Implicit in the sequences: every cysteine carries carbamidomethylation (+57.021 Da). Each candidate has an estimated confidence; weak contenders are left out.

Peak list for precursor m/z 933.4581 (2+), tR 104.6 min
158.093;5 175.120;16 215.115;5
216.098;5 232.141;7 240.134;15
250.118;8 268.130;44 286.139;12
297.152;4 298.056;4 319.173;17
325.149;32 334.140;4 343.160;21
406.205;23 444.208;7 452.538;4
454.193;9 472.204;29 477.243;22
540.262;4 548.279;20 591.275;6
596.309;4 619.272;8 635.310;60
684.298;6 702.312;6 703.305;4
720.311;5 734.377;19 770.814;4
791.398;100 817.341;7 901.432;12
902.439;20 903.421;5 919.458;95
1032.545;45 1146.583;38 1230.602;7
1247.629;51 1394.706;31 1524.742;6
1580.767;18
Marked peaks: 175.120 y(1) +R; 232.141 y(2) +G; 319.173 y(3) +S; 406.205 y(4) +S; 477.243 y(5) +A; 548.279 y(6) +A; 635.310 y(7) +S; 734.377 y(8) +V; 791.398 y(9) +G; 919.458 y(10) +Q; 1032.545 y(11) +L; 1146.583 y(12) +N; 1247.629 y(13) +T; 1394.706 y(14) +F; 1580.767 y(16) +GE; 286.139 b(2) +[Formyl]-EK; 343.160 b(3) +G; 472.204 b(4) +E; 619.272 b(5) +F; 720.311 b(6) +T; 158.093 y(1)-17; 215.115 y(2)-17; 902.439 y(10)-17; 1230.602 y(13)-17; 268.130 b(2)-18; 325.149 b(3)-18; 454.193 b(4)-18; 702.312 b(6)-18; 817.341 b(7)-17; 444.208 a(4); 591.275 a(5); 216.098 int. TN; 334.140 int. GEF
Hits:
- [Formyl]-EKGEFTNLQGVSAASSGR [75%]
- EK[Formyl]GEFTNLQGVSAASSGR [15%]
The fragments leave the site open.
Source protein: Tripartite motif-containing protein 3 (Trim3, Q9R1R2)
Position in protein: 482-499

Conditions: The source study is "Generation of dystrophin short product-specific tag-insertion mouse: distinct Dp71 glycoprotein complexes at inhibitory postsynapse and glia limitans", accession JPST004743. Sampled organism(s): Mus musculus. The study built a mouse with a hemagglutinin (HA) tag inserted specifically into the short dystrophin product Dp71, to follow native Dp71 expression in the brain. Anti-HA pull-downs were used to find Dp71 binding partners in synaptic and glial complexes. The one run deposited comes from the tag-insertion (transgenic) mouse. Proteolysis: trypsin. How were the spectra acquired? On Q Exactive, using HCD.